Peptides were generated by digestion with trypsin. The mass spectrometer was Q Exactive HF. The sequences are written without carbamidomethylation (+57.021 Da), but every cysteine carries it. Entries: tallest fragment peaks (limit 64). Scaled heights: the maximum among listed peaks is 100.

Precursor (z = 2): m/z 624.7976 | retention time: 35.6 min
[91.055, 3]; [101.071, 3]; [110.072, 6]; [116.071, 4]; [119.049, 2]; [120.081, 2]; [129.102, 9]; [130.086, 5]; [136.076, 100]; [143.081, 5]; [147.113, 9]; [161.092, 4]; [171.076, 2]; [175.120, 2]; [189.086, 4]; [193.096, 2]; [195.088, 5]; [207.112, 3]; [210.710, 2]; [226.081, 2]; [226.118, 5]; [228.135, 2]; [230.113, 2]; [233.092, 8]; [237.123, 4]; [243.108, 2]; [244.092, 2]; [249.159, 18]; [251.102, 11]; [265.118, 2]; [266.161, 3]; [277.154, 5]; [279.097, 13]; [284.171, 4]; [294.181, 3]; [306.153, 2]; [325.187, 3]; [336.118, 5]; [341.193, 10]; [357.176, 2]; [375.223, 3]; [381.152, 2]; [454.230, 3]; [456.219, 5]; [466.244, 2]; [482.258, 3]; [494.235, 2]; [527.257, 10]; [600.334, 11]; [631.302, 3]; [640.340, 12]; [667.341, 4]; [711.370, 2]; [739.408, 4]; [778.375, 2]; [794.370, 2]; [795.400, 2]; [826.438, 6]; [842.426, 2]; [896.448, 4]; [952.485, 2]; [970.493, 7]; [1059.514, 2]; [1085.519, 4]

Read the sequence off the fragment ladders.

Given a precursor m/z of 624.7976 and a charge of 2+, the neutral mass equals 1247.581 Da.

From the C-terminus, the y series, with water plus one proton (19.018) as its origin:
y1 147.113: +128.095 = K
y2 284.171: +137.058 = H
y3 341.193: +57.022 = G
y4 456.219: +115.026 = D
y5 527.257: +71.038 = A
y6 640.340: +113.083 = L/I
y7 739.408: +99.068 = V
y8 826.438: +87.030 = S
y10 970.493: +144.055 = a gap, perhaps G + S
y11 1085.519: +115.026 = D
MH+ - last y ion: 163.07 = Y

b ladder (N-terminus first), start = proton (1.007):
b2 279.097: +278.090 = a gap, perhaps D + Y, or F + M, or M + M(+15.99)
b3 336.118: +57.021 = G

Between the cleavages of b 336.118 and y 826.438, by the precursor mass: 87.04 = S

YDGSSVLADGHK matches; calculated mass 1247.578 Da. Telling L from I takes more than these masses.

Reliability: 0.99
Peak labels:
y1	147.113
y2	284.171
y3	341.193
y4	456.219
y5	527.257
y6	640.340
y7	739.408
y8	826.438
y10	970.493
y11	1085.519
b2	279.097
b3	336.118
y1-H2O	129.102
y1-NH3	130.086
y2-H2O	266.161
y9-NH3	896.448
y10-H2O	952.485
a2	251.102
internal GH	195.088
internal ADG	244.092
internal LADG	357.176
internal ADGH	381.152
immonium H	110.072
immonium Y	136.076